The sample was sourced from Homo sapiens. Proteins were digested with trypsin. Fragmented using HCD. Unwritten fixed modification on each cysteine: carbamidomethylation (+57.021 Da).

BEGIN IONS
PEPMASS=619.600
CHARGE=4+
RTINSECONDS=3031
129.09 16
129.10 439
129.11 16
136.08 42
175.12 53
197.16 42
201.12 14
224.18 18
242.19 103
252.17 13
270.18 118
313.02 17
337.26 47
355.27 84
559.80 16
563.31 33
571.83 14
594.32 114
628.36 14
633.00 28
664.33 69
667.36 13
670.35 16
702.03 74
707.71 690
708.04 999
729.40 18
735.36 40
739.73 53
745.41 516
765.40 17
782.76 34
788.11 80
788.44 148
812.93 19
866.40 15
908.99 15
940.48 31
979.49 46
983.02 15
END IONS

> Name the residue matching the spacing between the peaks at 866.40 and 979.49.
Difference 113.09, in line with leucine or isoleucine (L/I) (residue mass 113.08).

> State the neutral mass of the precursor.
From (m/z − 1.00728) × 4 we get 2474.371 Da.

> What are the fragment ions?
175.12: y1; 664.33: y5; 735.36: y6; 866.40: y7; 979.49: y8; 667.36: y11^2+; 812.93: y13^2+; 594.32: y14^3+; 707.71: y17^3+; 745.41: y18^3+; 788.11: y19^3+; 242.19: b2; 355.27: b3; 224.18: b2-H2O; 337.26: b3-H2O; 129.11: imm R; 136.08: imm Y; 708.04: y17^3+ iso1; 788.44: y19^3+ iso1

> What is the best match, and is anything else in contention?
LKLPKDRQYVVRLMAPFNMR, probability 0.99

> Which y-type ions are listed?
y1, y5, y6, y7, y8, y11, y13, y14, y17, y18 and y19.